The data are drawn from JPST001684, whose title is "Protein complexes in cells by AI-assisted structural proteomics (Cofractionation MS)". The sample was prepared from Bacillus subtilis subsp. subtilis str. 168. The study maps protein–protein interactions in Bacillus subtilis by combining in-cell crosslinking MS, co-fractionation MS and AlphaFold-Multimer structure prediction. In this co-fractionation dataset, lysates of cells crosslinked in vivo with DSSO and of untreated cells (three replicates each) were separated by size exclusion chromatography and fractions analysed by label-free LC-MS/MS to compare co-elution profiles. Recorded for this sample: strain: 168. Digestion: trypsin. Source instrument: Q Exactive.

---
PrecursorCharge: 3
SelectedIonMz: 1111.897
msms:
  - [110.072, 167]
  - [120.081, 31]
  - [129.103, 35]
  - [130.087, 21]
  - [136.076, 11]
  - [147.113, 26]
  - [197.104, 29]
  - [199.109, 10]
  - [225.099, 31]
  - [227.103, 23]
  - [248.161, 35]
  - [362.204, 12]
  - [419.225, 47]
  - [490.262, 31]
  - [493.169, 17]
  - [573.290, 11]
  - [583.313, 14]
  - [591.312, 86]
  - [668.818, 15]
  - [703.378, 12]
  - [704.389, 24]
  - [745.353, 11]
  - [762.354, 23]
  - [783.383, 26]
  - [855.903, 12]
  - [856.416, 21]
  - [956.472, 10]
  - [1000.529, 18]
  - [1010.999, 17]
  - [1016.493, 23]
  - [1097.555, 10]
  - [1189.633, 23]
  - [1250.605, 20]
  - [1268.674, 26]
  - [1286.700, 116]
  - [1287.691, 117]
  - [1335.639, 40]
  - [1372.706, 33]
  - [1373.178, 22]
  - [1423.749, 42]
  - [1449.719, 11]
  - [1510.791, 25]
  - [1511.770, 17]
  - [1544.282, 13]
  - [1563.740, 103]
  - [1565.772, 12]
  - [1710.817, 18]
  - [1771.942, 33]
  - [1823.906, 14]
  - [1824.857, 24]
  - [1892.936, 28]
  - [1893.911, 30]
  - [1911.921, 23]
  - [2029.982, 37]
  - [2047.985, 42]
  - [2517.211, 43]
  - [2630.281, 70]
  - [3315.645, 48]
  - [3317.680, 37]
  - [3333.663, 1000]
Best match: (-17.03)-QHDELRPITFDLDFISHPEGSVLITAGNTK
Estimated confidence: near certain
Modifications: cyclisation to pyroglutamate on the N-terminus
Chemical formula: C149H229N39O48
Backbone bonds with an ion: 17 of 29
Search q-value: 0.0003
Taxon: Bacillus subtilis
Precursor neutral mass: 3332.669 Da
Fragment matches: [(3333.663, "precursor"), (110.072, "imm(H)"), (1286.700, "y13"), (1563.740, "b13"), (591.312, "y6"), (2630.281, "b23"), (419.225, "y4"), (2517.211, "b22"), (1423.749, "y14"), (2047.985, "b17"), (1335.639, "b11"), (2029.982, "b17-H2O"), (129.103, "y1-H2O"), (248.161, "y2"), (490.262, "y5"), (225.099, "int(SH)"), (120.081, "imm(F)"), (1893.911, "b16-NH3"), (197.104, "int(SH-CO)"), (1892.936, "b16-H2O"), (147.113, "y1"), (1268.674, "y13-H2O"), (1510.791, "y15"), (704.389, "y7"), (762.354, "b6"), (1189.633, "y12"), (227.103, "int(PE)"), (130.087, "y1-NH3"), (1250.605, "b22-NH3++"), (1710.817, "b14"), (493.169, "b4"), (1823.906, "b15"), (583.313, "int(PEGSVL)"), (703.378, "y14-H2O++"), (855.903, "b14++"), (362.204, "y3"), (1449.719, "b26-NH3++"), (199.109, "int(PE-CO)")]